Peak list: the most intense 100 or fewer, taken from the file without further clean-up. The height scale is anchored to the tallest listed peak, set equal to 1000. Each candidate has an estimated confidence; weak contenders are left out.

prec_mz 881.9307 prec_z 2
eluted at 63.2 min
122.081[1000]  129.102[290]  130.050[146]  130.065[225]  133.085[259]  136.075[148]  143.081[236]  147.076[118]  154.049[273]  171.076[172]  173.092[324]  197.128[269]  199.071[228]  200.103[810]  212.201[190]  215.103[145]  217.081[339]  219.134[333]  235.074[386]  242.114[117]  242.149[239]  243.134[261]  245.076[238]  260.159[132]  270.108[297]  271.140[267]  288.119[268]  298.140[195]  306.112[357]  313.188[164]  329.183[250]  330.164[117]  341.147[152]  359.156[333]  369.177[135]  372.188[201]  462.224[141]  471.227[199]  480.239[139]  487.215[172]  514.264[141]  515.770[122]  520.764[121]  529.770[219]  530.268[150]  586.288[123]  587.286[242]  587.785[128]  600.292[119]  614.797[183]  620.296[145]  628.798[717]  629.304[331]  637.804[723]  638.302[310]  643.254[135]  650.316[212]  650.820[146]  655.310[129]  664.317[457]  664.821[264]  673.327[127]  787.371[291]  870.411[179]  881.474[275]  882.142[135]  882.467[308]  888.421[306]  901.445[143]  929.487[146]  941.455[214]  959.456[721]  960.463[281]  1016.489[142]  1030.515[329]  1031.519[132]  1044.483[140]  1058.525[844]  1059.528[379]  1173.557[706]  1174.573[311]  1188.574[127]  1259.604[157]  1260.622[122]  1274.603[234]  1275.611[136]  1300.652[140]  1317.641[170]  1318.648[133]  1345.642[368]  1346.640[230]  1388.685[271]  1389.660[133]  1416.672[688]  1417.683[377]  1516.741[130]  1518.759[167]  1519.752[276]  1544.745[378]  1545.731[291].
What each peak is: 143.081 -> AA internal; 173.092 -> TA internal; 200.103 -> AQ internal; 215.103 -> VD internal; 217.081 -> a2+; 219.134 -> y2+; 242.149 -> QI internal; 245.076 -> b2+; 270.108 -> DTA-H2O internal; 271.140 -> AAQ internal; 288.119 -> DTA internal; 313.188 -> AQI internal; 329.183 -> y3-H2O+; 330.164 -> a3+; 359.156 -> DTAA internal; 372.188 -> TAAQ internal; 471.227 -> b8-H2O++; 480.239 -> b8++; 514.264 -> b4+; 520.764 -> b9-H2O++; 529.770 -> b9++; 530.268 -> b9++ isotope; 587.286 -> b10++; 587.785 -> b10++ isotope; 628.798 -> b11-H2O++; 629.304 -> b11-H2O++ isotope; 637.804 -> b11++; 638.302 -> b11++ isotope; 664.317 -> b12-H2O++; 664.821 -> b12-H2O++ isotope; 673.327 -> b12++; 787.371 -> b6+; 870.411 -> b7-H2O+; 888.421 -> b7+; 941.455 -> b8-H2O+; 959.456 -> b8+; 960.463 -> b8+ isotope; 1058.525 -> b9+; 1059.528 -> b9+ isotope; 1173.557 -> b10+; 1274.603 -> b11+; 1275.611 -> b11+ isotope; 1317.641 -> a12+; 1318.648 -> a12+ isotope; 1345.642 -> b12+; 1346.640 -> b12+ isotope; 1388.685 -> y13-NH3+; 1416.672 -> b13+; 1417.683 -> b13+ isotope; 1516.741 -> a14+; 1544.745 -> b14+
Sequence: EDLRSWTAVDTAAQIS
P(correct): 99%
Formula: C75H119N21O28
Calculated monoisotopic mass: 1761.8533 Da
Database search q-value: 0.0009
From protein: HLA class I histocompatibility antigen, alpha chain E (HLA-E, P13747)
Position in protein: 149-164
Species: Homo sapiens
Measured neutral mass: 1761.847 Da
Order not fixed by the main ion series: E1-D2, L3-R4, S5-W6, I15-S16

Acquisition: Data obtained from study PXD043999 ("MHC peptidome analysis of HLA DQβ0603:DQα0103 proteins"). Organism of origin: Homo sapiens. Conditions of this sample: material: EBV-transformed B cell line, HLA-DQ peptidome. Enzyme: none (no digestion step). Instrument: Q Exactive, HCD.